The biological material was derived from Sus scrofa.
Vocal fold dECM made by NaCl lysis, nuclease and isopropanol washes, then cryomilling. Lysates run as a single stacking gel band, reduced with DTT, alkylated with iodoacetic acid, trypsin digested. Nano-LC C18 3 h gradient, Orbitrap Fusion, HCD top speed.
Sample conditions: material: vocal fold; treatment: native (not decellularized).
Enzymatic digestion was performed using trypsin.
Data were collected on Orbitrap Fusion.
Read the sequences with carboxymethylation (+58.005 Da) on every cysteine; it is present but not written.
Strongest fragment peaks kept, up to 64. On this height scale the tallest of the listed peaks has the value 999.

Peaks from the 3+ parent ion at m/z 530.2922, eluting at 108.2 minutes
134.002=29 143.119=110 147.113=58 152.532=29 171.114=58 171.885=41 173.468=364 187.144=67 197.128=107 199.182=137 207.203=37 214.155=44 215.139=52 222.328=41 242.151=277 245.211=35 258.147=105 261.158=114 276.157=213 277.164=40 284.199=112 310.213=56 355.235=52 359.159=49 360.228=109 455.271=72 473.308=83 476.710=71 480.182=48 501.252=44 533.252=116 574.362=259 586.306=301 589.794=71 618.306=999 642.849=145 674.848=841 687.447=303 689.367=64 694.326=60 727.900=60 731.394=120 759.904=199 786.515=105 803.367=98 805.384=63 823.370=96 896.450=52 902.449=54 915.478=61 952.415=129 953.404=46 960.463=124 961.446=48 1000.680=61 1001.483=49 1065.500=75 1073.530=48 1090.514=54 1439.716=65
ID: VACITEQVLTLVNK
Estimated confidence: 99%
Backbone bonds with an ion: 8 of 13; Observed mass: 1587.855 Da; Residues the ladder does not order: V1-A2, C3-Q7
Annotated peaks:
134.002=29 [n/a] 143.119=110 [a2] 147.113=58 [y1] 152.532=29 [n/a] 171.114=58 [b2] 171.885=41 [n/a] 173.468=364 [n/a] 187.144=67 [n/a] 197.128=107 [n/a] 199.182=137 [n/a] 207.203=37 [n/a] 214.155=44 [n/a] 215.139=52 [n/a] 222.328=41 [n/a] 242.151=277 [n/a] 245.211=35 [n/a] 258.147=105 [n/a] 261.158=114 [y2] 276.157=213 [n/a] 277.164=40 [n/a] 284.199=112 [n/a] 310.213=56 [n/a] 355.235=52 [n/a] 359.159=49 [n/a] 360.228=109 [y3] 455.271=72 [n/a] 473.308=83 [y4] 476.710=71 [n/a] 480.182=48 [n/a] 501.252=44 [n/a] 533.252=116 [n/a] 574.362=259 [y5] 586.306=301 [n/a] 589.794=71 [n/a] 618.306=999 [n/a] 642.849=145 [n/a] 674.848=841 [n/a] 687.447=303 [y6] 689.367=64 [n/a] 694.326=60 [n/a] 727.900=60 [n/a] 731.394=120 [n/a] 759.904=199 [n/a] 786.515=105 [y7] 803.367=98 [b7] 805.384=63 [n/a] 823.370=96 [n/a] 896.450=52 [n/a] 902.449=54 [n/a] 915.478=61 [n/a] 952.415=129 [n/a] 953.404=46 [n/a] 960.463=124 [n/a] 961.446=48 [n/a] 1000.680=61 [n/a] 1001.483=49 [n/a] 1065.500=75 [n/a] 1073.530=48 [n/a] 1090.514=54 [n/a] 1439.716=65 [n/a]
Probable second peptide in the scan: AGLLGLLEEM(+15.99)RDEK, charge 3, m/z 530.61; its peaks: b3 (242.151), y2 (276.157), b4 (355.235), y5 (694.326), y6 (823.370), y7 (952.415), y8 (1065.500)